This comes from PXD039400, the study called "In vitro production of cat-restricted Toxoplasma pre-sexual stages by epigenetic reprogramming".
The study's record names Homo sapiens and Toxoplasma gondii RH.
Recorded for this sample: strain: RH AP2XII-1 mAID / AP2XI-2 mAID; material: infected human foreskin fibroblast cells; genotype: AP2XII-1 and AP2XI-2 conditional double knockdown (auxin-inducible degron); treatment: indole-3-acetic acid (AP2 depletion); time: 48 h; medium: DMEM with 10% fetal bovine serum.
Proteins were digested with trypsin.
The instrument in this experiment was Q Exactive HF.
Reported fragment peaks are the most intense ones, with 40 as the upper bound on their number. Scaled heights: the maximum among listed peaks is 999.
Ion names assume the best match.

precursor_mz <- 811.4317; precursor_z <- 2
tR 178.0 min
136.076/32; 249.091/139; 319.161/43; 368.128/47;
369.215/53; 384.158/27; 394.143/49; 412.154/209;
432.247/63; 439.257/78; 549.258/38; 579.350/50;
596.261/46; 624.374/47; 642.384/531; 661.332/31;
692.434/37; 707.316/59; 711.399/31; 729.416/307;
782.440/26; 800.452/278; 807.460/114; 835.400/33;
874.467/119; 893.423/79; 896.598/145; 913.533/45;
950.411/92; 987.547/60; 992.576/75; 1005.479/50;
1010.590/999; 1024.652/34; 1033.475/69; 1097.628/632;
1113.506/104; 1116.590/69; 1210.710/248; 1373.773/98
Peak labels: {"319.161": "y3 +DGK", "432.247": "y4 +L", "642.384": "y6 +PL", "729.416": "y7 +S", "800.452": "y8 +A", "913.533": "y9 +I", "1010.590": "y10 +P", "1097.628": "y11 +S", "1210.710": "y12 +L", "1373.773": "y13 +Y", "249.091": "b2 +M[Oxidation]T", "412.154": "b3 +Y", "624.374": "y6-H2O", "711.399": "y7-H2O", "782.440": "y8-H2O", "992.576": "y10-H2O", "394.143": "b3-H2O", "384.158": "a3", "369.215": "int. SPIA", "439.257": "int. PLLD", "579.350": "int. PIASPL", "136.076": "imm Y"}
Leading candidate: M[Oxidation]TYLSPIASPLLDGK
ID confidence: confident, 99%
Modified residues: oxidation on M1
Molecular formula: C73H120N16O23S
Protein: 60S ribosomal protein L7a, putative (BN1205_098620, B9PIM3)
Position in protein: 13-27
Protein's organism: Toxoplasma gondii
Residues the ladder does not order: M1-T2, P10-L11, D13-K15